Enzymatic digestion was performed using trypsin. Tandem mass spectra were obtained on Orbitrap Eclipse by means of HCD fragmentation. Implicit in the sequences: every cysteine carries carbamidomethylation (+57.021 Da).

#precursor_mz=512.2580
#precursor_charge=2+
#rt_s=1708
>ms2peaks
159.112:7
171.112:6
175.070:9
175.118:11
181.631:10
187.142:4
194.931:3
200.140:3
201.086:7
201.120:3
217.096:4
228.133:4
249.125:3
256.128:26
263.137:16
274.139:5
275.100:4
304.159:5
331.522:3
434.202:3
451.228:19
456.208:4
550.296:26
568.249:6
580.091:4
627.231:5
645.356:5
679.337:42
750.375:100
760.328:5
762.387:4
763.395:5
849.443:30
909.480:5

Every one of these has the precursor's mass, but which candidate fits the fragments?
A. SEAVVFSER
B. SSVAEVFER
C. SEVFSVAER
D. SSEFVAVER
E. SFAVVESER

The answer is B. b and y ion matches: 2 for A, 9 for B, 2 for C, 4 for D and 2 for E.

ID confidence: 99%
Peaks accounted for: 750.375 y6 | 679.337 y5 | 849.443 y7 | 550.296 y4 | 256.128 b3-H2O | 451.228 y3 | 175.118 y1 | 175.070 b2 | 201.086 internal-AE | 171.112 internal-VA | 274.139 b3 | 304.159 y2 | 456.208 b5-H2O | 434.202 y3-NH3